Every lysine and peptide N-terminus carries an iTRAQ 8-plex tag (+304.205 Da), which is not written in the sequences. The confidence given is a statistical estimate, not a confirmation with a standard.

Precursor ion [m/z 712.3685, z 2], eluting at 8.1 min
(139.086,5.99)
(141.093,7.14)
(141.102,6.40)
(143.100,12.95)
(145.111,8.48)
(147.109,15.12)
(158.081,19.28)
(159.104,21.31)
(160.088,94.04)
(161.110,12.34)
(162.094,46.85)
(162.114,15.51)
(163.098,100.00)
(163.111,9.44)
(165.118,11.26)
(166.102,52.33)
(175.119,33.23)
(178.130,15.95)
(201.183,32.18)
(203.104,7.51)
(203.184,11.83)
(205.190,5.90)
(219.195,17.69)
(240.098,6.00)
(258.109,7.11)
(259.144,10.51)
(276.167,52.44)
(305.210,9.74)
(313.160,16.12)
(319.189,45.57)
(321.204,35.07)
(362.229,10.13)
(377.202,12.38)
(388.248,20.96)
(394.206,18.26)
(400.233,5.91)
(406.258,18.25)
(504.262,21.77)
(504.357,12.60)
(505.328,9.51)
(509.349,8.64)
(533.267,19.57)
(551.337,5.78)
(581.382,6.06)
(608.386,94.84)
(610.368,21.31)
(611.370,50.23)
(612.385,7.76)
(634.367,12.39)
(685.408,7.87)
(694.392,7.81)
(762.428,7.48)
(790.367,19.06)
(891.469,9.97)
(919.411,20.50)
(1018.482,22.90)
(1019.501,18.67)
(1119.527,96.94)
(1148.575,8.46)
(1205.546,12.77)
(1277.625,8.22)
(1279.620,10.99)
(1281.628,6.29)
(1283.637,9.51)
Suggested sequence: TVEQEQETR
Chance of being right: 99%
Molecular formula: C51[13C]7H98N17[15N]O23
Calculated monoisotopic mass: 1422.7257 Da
Mass error: -2.3 ppm
Matched intensity: 18%
Bond coverage: 7 of 8
Protein: Paralemmin-1 (A0A3Q1GEN4)
Neutral mass: 1422.722 Da
Order taken from the database: Q6-E7
Annotated peaks:
y2	276.167
y1	175.119
y8	1018.482
y7	919.411
y4	533.267
y6	790.367
b1	406.258
b3	634.367
b5	891.469
tag ion	305.210
b2	505.328
b7	1148.575
b4	762.428

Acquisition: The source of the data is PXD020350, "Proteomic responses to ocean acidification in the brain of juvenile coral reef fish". Organism of origin: Acanthochromis polyacanthus. Sample details: material: whole brain; time: juvenile, 5 weeks old; extract: protein, tryptic peptides, SCX fractionated; mixed channels: control and elevated CO2 (short-term, long-term, inter-generational) for sensitive and tolerant parental phenotypes. Peptides were generated by digestion with trypsin. Instrument of acquisition: Q Exactive HF.